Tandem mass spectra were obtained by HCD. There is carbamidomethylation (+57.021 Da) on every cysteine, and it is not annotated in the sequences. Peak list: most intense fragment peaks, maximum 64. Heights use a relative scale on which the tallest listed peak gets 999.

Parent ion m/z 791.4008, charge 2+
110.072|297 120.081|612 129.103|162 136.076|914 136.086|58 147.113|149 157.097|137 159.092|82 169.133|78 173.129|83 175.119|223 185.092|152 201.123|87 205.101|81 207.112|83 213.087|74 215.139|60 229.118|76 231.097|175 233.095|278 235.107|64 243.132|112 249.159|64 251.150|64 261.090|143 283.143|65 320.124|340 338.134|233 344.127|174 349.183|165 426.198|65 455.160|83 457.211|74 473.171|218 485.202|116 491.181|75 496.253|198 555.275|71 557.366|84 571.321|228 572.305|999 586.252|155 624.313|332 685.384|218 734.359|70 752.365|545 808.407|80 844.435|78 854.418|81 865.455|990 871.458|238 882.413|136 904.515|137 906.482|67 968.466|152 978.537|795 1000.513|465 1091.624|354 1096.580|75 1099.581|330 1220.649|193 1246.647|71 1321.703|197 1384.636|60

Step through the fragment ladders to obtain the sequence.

With a charge of 2+, the precursor at m/z 791.4008 amounts to 1580.787 Da as a neutral molecule.

Reading the y ions from the C-terminus, with water plus a proton (19.018) as the start:
y1 175.119: +156.101 = R
y3 349.183: +174.064 = tentatively S + S
y4 496.253: +147.070 = F
y5 624.313: +128.060 = Q
y6 752.365: +128.052 = Q
y7 865.455: +113.090 = L/I
y8 978.537: +113.082 = L/I
y9 1091.624: +113.087 = L/I
y10 1220.649: +129.025 = E
y11 1321.703: +101.054 = T
What remains between the final y ion and the whole peptide (MH+)? 260.09 = a gap (could be E + M, in either order)

b series from the N-terminal end, starting value H+ (1.007):
b2 261.090: +260.083 = a gap (could be E + M, in either order)
b4 491.181: +230.091 = a gap (could be E + T, or M + V, in either order)

Result: <260.083>TELLLQQF<174.064>R, incomplete where a mass is shown. Mass does not tell L from I, so L stands for either.

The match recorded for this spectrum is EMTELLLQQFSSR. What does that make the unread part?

EM accounts for the 260.083 gap (calc. 260.083).
SS accounts for the 174.064 gap (calc. 174.064).
Whole peptide: calculated 1580.787 Da, measured 1580.787.

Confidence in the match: 0.99
Annotation: 865.455 -> y7; 978.537 -> y8; 120.081 -> imm(F); 752.365 -> y6; 1091.624 -> y9; 624.313 -> y5; 233.095 -> a2; 175.119 -> y1; 473.171 -> b4-H2O; 496.253 -> y4; 1321.703 -> y11; 1220.649 -> y10; 231.097 -> int. TE; 344.127 -> b3-H2O; 349.183 -> y3; 586.252 -> b5-H2O; 261.090 -> b2; 243.132 -> int. EL; 207.112 -> int. FS-CO; 491.181 -> b4; 213.087 -> int. TE-H2O; 734.359 -> y6-H2O; 235.107 -> int. FS; 215.139 -> int. EL-CO